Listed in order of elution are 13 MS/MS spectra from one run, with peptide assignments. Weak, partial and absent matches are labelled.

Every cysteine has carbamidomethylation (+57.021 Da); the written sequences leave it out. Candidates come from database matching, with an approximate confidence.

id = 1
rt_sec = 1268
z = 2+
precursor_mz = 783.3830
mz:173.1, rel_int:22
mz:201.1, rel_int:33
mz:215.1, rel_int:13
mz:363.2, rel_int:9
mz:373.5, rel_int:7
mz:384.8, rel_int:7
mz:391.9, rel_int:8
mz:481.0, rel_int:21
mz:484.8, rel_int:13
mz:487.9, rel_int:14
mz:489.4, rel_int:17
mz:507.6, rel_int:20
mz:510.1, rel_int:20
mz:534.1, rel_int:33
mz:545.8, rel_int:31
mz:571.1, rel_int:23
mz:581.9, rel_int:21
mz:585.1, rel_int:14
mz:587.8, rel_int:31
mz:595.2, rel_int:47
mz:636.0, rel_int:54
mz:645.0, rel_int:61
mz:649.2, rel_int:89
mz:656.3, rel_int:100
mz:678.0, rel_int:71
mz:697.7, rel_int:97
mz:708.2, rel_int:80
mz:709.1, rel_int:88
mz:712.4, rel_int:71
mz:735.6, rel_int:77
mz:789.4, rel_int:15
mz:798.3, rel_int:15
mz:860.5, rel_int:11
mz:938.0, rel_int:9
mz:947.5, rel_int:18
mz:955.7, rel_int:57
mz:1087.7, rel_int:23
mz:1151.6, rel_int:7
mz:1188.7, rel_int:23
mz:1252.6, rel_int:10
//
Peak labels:
363.2  y3+
789.4  y7+
860.5  y8+
947.5  y9+
1151.6  y11+
1252.6  y12+
201.1  b2+
173.1  a2+
Best hit: TVITGM(+15.99)SATSTHSTR - probable

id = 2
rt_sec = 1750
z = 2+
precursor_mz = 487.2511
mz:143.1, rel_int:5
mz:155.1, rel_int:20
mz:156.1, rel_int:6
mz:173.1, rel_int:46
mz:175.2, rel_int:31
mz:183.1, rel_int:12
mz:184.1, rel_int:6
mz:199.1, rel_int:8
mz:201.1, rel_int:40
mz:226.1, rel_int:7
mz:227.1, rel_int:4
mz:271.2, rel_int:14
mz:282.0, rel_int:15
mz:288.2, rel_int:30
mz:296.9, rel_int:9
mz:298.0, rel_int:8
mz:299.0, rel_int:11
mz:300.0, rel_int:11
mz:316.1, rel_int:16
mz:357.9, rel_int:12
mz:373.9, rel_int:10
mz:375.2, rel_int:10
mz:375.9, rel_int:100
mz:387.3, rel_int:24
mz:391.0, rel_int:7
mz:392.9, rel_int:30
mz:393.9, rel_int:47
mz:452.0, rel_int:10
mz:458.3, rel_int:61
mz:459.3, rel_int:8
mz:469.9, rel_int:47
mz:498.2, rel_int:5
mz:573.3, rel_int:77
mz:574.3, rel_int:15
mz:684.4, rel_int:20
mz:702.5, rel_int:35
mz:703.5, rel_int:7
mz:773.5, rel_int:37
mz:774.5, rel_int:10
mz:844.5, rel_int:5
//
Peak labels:
175.2  y1+
288.2  y2+
387.3  y3+
458.3  y4+
573.3  y5+
702.5  y6+
773.5  y7+
844.5  y8+
201.1  b2+
271.2  y2-NH3+
684.4  y6-H2O+
183.1  b2-H2O+
498.2  b5-H2O+
173.1  a2+
459.3  y4+ iso1
574.3  y5+ iso1
703.5  y6+ iso1
774.5  y7+ iso1
Best hit: EAAEDAVLR - secure

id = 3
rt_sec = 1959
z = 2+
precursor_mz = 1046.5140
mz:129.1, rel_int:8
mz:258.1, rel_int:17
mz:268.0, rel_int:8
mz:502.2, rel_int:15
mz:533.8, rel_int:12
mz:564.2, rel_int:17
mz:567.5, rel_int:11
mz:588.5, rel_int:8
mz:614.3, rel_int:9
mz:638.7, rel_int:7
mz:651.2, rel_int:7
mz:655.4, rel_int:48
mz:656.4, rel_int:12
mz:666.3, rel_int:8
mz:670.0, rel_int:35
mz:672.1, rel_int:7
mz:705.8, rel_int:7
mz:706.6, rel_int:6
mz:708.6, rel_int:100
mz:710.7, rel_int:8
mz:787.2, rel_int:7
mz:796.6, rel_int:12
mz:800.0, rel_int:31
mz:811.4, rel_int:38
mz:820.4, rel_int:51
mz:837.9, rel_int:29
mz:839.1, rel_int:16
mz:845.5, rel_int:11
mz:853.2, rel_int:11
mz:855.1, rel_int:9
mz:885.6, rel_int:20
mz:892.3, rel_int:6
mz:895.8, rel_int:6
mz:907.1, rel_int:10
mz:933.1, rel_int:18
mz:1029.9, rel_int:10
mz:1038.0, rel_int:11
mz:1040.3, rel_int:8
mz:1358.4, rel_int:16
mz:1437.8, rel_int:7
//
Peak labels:
655.4  y6+
708.6  b6+
1437.8  b13+
796.6  b15++
129.1  y1-H2O+
258.1  y2-NH3+
853.2  b7-H2O+ or b16++
656.4  y6+ iso1
Best hit: HDANNRYPAPGEDPGLIQK - uncertain

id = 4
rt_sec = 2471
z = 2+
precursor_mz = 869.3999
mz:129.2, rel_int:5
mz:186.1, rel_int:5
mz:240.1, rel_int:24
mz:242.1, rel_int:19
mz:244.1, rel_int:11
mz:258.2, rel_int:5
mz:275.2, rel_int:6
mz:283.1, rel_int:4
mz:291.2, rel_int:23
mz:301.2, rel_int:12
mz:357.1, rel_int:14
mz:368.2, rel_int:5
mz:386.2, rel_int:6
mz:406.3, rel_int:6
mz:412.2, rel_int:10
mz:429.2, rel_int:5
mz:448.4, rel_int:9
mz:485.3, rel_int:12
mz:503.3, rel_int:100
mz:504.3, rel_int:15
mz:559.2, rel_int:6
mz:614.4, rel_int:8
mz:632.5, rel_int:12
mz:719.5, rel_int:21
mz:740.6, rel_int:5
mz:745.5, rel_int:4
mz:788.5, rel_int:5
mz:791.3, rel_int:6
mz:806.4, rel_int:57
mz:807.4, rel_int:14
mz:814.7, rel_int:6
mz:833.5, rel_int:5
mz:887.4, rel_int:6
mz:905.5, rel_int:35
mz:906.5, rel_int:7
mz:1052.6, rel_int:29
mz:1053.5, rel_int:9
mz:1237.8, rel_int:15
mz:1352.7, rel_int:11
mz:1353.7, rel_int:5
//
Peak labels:
291.2  y3+
406.3  y4+
503.3  y5+
632.5  y6+
719.5  y7+
806.4  y8+
905.5  y9+
1052.6  y10+
1237.8  y12+
1352.7  y13+
258.2  b3+
386.2  b4+
833.5  b8+
129.2  y1-H2O+
485.3  y5-H2O+
614.4  y6-H2O+
887.4  y9-H2O+
240.1  b3-H2O+
368.2  b4-H2O+
504.3  y5+ iso1
807.4  y8+ iso1
906.5  y9+ iso1
1053.5  y10+ iso1
1353.7  y13+ iso1
Best hit: GSLQDGQFVSSEPDGSK - secure

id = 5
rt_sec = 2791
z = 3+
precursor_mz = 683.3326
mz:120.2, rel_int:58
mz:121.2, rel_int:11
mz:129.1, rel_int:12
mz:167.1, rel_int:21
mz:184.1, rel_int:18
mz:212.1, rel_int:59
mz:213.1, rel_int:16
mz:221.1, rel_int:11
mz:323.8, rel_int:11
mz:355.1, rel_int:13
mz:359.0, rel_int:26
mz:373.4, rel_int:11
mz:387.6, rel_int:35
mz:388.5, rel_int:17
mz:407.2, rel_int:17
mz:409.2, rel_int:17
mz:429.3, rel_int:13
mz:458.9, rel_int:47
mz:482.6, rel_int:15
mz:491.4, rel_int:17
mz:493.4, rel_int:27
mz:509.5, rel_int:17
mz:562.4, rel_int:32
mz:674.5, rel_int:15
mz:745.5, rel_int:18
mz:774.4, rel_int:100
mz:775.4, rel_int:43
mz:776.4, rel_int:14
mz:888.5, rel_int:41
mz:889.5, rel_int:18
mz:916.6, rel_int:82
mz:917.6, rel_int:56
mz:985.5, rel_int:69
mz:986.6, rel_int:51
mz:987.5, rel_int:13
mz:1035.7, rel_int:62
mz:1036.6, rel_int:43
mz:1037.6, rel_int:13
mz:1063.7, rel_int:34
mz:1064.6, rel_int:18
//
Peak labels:
491.4  y4+
562.4  y5+
774.4  y7+
888.5  y8+
985.5  y9+
493.4  y9++
407.2  b3+
674.5  b6+
745.5  b7+
373.4  b7++
916.6  b9+
458.9  b9++
1063.7  b10+
129.1  y1-H2O+
120.2  imm F
775.4  y7+ iso1
889.5  y8+ iso1
917.6  b9+ iso1
986.6  y9+ iso1
1064.6  b10+ iso1
Best hit: SYRVPAANGFPNPDASQEK - secure

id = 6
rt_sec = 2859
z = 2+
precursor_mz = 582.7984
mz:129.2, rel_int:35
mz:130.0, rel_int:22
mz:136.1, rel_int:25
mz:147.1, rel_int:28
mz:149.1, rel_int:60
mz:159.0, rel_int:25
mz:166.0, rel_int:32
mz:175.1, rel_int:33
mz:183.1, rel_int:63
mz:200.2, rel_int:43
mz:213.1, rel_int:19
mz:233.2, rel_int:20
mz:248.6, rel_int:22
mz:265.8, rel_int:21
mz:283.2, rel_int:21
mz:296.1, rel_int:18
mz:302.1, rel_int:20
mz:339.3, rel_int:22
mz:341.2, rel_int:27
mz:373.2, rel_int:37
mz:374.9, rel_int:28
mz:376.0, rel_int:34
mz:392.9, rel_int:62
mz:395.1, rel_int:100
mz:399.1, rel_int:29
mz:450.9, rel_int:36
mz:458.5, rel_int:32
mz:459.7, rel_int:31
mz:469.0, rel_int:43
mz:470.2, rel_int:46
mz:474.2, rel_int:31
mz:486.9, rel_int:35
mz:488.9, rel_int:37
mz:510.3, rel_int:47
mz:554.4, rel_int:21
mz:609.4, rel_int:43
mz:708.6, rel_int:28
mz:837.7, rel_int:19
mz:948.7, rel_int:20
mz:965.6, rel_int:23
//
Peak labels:
147.1  y1+
395.1  y3+
510.3  y4+
609.4  y5+
837.7  y7+
965.6  y8+
200.2  b2+
129.2  y1-H2O+
183.1  b2-NH3+
Best hit: AQQDIVDFTK - secure

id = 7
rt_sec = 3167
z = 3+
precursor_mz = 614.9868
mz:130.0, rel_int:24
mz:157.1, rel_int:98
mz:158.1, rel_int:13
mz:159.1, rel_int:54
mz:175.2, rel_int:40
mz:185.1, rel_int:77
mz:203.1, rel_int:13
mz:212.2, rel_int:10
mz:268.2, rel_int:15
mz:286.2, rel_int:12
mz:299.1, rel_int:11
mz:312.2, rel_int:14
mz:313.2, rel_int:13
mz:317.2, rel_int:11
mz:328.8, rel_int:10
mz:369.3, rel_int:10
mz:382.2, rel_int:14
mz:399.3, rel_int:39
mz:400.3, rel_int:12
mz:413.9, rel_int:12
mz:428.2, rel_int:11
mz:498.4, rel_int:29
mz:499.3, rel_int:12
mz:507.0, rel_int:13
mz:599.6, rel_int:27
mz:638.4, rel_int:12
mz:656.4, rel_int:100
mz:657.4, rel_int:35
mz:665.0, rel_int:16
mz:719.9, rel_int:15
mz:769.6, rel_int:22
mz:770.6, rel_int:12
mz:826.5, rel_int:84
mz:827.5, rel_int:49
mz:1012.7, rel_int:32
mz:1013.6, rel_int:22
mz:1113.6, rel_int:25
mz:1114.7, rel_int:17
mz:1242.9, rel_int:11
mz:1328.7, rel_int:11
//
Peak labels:
175.2  y1+
312.2  y2+
399.3  y3+
498.4  y4+
599.6  y5+
656.4  y6+
328.8  y6++
769.6  y7+
826.5  y8+
413.9  y8++
1012.7  y9+
507.0  y9++
1113.6  y10+
1328.7  y13+
665.0  y13++
185.1  b2+
286.2  b3+
382.2  y3-NH3+
638.4  y6-H2O+
719.9  y14-H2O++
268.2  b3-H2O+
369.3  b4-H2O+
157.1  y1-H2O+ or a2+
159.1  imm W
400.3  y3+ iso1
499.3  y4+ iso1
657.4  y6+ iso1
770.6  y7+ iso1
827.5  y8+ iso1
1013.6  y9+ iso1
1114.7  y10+ iso1
Best hit: ALTTQSGATWGLGTVSHR - secure

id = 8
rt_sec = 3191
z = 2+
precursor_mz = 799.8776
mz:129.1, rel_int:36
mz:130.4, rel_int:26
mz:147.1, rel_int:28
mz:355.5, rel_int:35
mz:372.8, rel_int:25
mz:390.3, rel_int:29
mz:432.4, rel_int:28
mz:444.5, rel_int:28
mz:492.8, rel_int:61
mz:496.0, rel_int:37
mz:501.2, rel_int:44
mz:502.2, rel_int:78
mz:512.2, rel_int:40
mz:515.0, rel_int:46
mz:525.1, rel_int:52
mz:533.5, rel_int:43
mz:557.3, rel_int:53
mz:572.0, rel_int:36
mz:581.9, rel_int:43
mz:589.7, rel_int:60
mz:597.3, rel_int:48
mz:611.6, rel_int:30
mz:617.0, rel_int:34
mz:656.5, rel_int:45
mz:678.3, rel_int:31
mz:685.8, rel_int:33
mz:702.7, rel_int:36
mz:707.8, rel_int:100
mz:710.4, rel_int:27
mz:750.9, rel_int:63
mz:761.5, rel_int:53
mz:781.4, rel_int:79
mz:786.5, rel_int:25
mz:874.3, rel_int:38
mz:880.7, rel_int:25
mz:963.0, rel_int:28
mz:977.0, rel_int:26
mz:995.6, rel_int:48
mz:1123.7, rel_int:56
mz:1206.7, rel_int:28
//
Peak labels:
597.3  y5+
710.4  y6+
781.4  y7+
880.7  y8+
995.6  y9+
1123.7  y11+
129.1  b2+
Best hit: GAAEM(+15.99)GADVAITYASR - secure

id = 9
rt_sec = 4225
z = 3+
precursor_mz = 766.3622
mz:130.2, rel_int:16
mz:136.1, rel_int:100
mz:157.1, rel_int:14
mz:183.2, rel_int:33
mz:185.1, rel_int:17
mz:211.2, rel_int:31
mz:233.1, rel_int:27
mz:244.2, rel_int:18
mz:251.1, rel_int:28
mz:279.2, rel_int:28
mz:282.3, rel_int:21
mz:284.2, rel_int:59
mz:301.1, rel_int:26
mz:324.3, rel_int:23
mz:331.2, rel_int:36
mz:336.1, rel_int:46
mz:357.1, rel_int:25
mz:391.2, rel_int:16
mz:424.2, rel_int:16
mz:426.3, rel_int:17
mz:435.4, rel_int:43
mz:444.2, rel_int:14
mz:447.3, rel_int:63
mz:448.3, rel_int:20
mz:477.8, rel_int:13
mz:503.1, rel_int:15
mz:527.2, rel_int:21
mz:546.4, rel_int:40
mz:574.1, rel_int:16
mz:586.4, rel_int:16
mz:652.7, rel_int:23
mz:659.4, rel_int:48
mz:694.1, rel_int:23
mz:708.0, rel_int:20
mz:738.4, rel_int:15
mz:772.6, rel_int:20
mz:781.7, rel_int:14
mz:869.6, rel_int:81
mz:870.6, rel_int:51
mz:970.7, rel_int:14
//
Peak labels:
284.2  y2+
447.3  y3+
546.4  y4+
659.4  y5+
772.6  y6+
869.6  y7+
435.4  y7++
970.7  y8+
279.2  b2+
336.1  b3+
130.2  y1-NH3+
251.1  a2+
136.1  imm Y
448.3  y3+ iso1
870.6  y7+ iso1
Best hit: YDGASNEFPSDGSTPLLVYHK - probable

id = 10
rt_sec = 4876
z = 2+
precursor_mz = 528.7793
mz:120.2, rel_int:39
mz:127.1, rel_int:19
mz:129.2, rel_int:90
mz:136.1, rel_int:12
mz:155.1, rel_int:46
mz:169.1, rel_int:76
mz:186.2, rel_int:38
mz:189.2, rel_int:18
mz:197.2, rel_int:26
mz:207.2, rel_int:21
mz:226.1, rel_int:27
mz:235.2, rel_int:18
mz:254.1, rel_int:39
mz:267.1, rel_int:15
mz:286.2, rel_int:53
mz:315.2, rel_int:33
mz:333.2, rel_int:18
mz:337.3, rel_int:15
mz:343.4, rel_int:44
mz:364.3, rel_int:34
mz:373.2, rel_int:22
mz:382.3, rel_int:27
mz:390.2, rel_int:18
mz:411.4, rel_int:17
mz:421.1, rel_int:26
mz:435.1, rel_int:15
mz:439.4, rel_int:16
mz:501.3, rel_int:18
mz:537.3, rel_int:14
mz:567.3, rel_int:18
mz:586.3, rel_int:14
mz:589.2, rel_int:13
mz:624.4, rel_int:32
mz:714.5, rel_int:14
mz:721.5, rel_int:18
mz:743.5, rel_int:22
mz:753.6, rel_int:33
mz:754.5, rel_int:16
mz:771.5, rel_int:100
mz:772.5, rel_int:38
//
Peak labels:
189.2  y2+
286.2  y3+
343.4  y4+
186.2  b2+
333.2  b3+
567.3  b5+
714.5  b6+
771.5  b7+
169.1  b2-NH3+
315.2  b3-H2O+
743.5  a7+
120.2  imm F
772.5  b7+ iso1
Best hit: GKFSFFGPVA - secure

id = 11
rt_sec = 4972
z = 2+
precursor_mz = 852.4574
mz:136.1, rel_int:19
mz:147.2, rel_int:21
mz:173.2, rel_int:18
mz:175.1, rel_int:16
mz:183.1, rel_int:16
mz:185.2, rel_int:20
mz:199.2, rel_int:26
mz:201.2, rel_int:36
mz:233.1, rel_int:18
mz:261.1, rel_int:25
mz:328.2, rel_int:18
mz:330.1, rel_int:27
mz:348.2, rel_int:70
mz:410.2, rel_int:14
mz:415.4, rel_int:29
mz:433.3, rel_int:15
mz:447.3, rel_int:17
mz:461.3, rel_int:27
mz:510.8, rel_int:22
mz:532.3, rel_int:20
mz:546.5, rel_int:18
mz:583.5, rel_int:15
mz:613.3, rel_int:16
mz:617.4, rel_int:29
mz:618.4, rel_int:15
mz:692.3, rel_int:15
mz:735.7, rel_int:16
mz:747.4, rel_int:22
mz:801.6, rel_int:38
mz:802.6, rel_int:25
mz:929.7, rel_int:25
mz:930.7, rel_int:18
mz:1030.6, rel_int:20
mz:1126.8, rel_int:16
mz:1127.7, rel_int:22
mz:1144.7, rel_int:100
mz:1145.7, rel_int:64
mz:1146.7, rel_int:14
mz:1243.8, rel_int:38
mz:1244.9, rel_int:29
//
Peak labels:
175.1  y1+
546.5  y5+
617.4  y6+
801.6  y8+
929.7  y9+
1030.6  y10+
1144.7  y11+
1243.8  y12+
201.2  b2+
348.2  b3+
461.3  b4+
415.4  y4-NH3+
1127.7  y11-NH3+
183.1  b2-H2O+
330.1  b3-H2O+
173.2  a2+
433.3  a4+
532.3  a5+
618.4  y6+ iso1
930.7  y9+ iso1
1145.7  y11+ iso1
1244.9  y12+ iso1
Best hit: EAFLVNTQAIANSVAR - secure

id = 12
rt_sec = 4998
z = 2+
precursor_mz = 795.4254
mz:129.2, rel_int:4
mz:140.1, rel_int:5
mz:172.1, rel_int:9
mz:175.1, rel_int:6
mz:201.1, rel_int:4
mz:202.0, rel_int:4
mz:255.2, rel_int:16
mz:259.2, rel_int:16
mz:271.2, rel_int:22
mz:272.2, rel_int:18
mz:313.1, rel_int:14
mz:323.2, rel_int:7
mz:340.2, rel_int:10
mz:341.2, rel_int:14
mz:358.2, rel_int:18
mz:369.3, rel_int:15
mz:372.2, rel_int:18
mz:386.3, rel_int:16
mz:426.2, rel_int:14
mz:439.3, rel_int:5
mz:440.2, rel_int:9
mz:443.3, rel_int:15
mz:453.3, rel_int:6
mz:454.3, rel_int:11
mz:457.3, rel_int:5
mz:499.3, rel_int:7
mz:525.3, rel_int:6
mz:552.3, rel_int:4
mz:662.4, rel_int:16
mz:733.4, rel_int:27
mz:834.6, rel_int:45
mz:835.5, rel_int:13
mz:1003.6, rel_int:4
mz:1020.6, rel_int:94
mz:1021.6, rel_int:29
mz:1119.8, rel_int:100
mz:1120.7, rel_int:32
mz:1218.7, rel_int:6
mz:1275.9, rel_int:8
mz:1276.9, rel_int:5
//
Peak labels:
175.1  y1+
386.3  y3+
499.3  y4+
662.4  y5+
733.4  y6+
834.6  y7+
1020.6  y8+
1119.8  y9+
1218.7  y10+
1275.9  y11+
201.1  b2+
372.2  b4+
255.2  y2-NH3+
369.3  y3-NH3+
1003.6  y8-NH3+
453.3  b5-H2O+
454.3  b5-NH3+
552.3  b6-H2O+
443.3  a5+
835.5  y7+ iso1
1021.6  y8+ iso1
1120.7  y9+ iso1
1276.9  y11+ iso1
Best hit: LSNGVVWTAYINPR - secure

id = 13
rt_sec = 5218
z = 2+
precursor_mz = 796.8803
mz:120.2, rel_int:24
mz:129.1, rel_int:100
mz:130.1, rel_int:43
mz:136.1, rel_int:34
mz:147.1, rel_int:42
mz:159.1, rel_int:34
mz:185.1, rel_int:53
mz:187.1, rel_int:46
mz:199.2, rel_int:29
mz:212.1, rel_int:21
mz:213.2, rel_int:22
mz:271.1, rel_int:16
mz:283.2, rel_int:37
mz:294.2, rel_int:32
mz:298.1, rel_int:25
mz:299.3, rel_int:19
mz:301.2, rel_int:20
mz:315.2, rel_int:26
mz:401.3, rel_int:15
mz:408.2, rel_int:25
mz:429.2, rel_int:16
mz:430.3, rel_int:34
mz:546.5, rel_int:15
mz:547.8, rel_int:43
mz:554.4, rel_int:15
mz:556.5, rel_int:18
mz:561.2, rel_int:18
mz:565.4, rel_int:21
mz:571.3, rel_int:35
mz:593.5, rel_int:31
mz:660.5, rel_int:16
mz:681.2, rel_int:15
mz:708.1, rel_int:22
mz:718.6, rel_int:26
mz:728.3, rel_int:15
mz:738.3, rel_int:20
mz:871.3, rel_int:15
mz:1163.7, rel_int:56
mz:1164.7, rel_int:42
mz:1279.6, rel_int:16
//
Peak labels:
147.1  y1+
294.2  y2+
408.2  y3+
571.3  y4+
718.6  y5+
1163.7  y9+
315.2  b2+
430.3  b3+
728.3  b6+
593.5  b9++
129.1  y1-H2O+
298.1  b2-NH3+
120.2  imm F
136.1  imm Y
159.1  imm W
1164.7  y9+ iso1
Best hit: KWDPNSFFYNFK - secure

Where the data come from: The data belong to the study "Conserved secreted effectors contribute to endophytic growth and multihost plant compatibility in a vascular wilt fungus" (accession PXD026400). Species of origin: Fusarium oxysporum f. sp. lycopersici 4287. Sample conditions: strain: 4287; extract: secreted proteins, 3 kDa cutoff concentrate, in-gel trypsin digest. The proteins underwent trypsin digestion. Acquisition instrument: LTQ Orbitrap Elite. MS2 resolution: low (0.5 m/z tolerance).